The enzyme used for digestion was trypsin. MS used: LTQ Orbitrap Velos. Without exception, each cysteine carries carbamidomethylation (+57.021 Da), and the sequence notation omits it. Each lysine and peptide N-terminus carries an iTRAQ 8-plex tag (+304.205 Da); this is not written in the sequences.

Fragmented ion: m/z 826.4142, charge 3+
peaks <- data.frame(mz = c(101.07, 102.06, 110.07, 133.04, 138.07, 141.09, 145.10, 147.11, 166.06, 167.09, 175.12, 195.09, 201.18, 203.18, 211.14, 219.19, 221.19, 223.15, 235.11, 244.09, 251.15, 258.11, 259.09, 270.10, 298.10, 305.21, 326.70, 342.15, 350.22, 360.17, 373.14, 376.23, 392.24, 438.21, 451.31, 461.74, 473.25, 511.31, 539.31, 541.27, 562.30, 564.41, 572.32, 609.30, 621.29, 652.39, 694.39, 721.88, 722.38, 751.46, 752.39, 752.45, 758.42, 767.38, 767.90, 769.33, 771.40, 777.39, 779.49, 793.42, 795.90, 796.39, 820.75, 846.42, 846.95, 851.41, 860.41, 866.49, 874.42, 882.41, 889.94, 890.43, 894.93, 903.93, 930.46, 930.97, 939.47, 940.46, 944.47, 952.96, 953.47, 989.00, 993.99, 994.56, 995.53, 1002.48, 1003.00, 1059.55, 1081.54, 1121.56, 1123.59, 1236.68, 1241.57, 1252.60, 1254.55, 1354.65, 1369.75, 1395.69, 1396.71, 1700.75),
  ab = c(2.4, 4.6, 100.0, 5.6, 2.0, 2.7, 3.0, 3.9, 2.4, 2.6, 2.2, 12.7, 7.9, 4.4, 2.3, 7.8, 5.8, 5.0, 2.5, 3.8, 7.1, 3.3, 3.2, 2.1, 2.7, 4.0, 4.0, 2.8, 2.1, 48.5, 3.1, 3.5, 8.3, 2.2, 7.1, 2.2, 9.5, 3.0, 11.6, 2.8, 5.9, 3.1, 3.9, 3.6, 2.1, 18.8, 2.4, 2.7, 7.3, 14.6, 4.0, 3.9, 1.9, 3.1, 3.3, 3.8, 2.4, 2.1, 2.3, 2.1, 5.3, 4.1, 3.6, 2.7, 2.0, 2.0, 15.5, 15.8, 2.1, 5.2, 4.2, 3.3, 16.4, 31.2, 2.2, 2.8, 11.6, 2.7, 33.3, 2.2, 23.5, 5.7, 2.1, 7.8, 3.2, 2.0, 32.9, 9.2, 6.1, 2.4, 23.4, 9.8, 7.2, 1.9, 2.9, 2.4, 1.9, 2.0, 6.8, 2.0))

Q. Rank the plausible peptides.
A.
#1 SFLVDQEICHGESVVLHGF (0.99)

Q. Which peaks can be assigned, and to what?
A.
101.07	imm. Q
102.06	imm. E
110.07	imm. H
133.04	imm. C(cam)
167.09	int(HG-CO)
195.09	int(HG)
223.15	int(LH-CO)
244.09	int(DQ)
251.15	int(LH)
258.11	int(QE)
305.21	cleaved tag
342.15	y3-H2O
350.22	int(VLH)
360.17	y3
373.14	int(DQE)
392.24	b1
473.25	y4
511.31	a2
539.31	b2
541.27	y10^2+
572.32	y5
621.29	y11^2+
652.39	b3
751.46	b4
758.42	y7
767.38	b10^2+
795.90	b11^2+
820.75	parent-NH3^3+
851.41	b12-H2O^2+
860.41	b12^2+
866.49	b5
894.93	b13-H2O^2+
903.93	b13^2+
944.47	y9
953.47	b14^2+
993.99	b15-H2O^2+
994.56	b6
1003.00	b15^2+
1059.55	b16^2+
1081.54	y10
1123.59	b7
1236.68	b8
1241.57	y11
1354.65	y12
1396.71	b9

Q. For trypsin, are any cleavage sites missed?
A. Missed cleavages: none.

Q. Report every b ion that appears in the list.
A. b1, b2, b3, b4, b5, b6, b7, b8, b9, b10, b11, b12, b13, b14, b15 and b16.